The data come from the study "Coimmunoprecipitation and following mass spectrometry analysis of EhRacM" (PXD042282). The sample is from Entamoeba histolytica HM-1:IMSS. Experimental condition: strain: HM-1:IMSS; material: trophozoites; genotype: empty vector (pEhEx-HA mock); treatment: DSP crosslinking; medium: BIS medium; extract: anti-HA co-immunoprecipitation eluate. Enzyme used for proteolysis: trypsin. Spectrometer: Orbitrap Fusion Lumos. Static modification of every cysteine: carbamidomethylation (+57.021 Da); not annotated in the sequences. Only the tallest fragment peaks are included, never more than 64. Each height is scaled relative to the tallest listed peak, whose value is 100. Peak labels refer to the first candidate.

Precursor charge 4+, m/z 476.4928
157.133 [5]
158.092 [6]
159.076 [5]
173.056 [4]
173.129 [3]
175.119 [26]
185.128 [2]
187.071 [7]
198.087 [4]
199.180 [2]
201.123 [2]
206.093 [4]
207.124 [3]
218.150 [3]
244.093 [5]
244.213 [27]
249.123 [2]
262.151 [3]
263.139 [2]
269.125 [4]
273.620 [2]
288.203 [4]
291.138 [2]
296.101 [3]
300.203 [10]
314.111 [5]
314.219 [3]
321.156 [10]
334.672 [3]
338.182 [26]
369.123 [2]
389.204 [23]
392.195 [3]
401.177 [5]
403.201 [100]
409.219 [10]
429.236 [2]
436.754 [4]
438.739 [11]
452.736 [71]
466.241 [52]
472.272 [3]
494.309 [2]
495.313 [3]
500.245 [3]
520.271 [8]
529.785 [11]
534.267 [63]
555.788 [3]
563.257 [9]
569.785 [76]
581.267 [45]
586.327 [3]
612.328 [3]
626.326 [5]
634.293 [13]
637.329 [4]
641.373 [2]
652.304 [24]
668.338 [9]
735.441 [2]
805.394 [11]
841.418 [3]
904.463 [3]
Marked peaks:
mz,ion
175.119,y(1)
338.182,y(2)
409.219,y(3)
466.241,y(4)
581.267,y(5)
291.138,y(5)(2+)
652.304,y(6)
401.177,b(3)
500.245,b(4)
668.338,b(6)
334.672,b(6)(2+)
805.394,b(7)
403.201,b(7)(2+)
904.463,b(8)
452.736,b(8)(2+)
534.267,b(9)(2+)
569.785,b(10)(2+)
626.326,b(11)(2+)
158.092,y(1)-NH3
321.156,y(2)-NH3
392.195,y(3)-NH3
563.257,y(5)-H2O
634.293,y(6)-H2O
269.125,b(2)-NH3
157.133,int(AI-CO)
159.076,int(AD-CO)
173.056,int(DG)
185.128,int(AI)
187.071,int(AD)
244.093,int(ADG)
263.139,int(VY)
Plausible peptides:
#1 REDVAPHVYAIADGAYR 0.99
Mods: none; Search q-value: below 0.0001; Protein match: Myosin heavy chain (EHI_110180, C4LU72); Organism: Entamoeba histolytica; Measured neutral mass: 1901.942 Da; Residues whose order the peaks leave open: R1-D3, A5-P6